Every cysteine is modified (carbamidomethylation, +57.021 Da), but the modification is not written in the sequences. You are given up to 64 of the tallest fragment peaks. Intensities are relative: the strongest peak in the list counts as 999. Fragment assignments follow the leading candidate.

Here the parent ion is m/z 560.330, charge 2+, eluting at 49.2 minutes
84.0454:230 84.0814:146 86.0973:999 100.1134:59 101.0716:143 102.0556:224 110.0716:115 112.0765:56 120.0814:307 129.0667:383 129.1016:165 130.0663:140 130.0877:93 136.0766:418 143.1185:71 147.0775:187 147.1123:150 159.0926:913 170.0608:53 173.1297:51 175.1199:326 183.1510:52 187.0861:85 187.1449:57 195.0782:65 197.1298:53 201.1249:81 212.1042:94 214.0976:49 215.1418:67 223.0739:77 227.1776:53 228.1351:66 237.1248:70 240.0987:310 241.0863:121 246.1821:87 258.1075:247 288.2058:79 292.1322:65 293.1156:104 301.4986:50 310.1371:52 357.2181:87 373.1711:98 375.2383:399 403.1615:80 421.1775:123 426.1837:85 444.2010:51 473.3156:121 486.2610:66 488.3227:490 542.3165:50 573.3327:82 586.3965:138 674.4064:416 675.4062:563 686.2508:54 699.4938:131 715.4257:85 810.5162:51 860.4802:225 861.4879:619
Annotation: [(147.11, "y1 +K"), (246.18, "y2 +V"), (473.32, "y4 +VQ"), (586.40, "y5 +L"), (699.49, "y6 +L"), (293.12, "b2 +[+27.9949]-TY"), (421.18, "b3 +Q"), (129.10, "y1-H2O"), (130.09, "y1-NH3"), (357.22, "y3-NH3"), (810.52, "y7-NH3"), (403.16, "b3-H2O"), (102.06, "a1"), (84.05, "imm Q-NH3"), (84.08, "imm K-NH3"), (86.10, "imm L/I"), (101.07, "imm Q"), (136.08, "imm Y")]
Peptide candidates: {"[+27.9949]-TYQLLVQVK": "about even, 60%", "none of these": "about even, 40%"}

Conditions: The sample is from Homo sapiens. Sample details: material: kidney biopsy, formalin-fixed paraffin-embedded; clinical group: focal segmental glomerulosclerosis (children). Digestion protease: trypsin. Spectra from Q Exactive HF, fragmentation method HCD.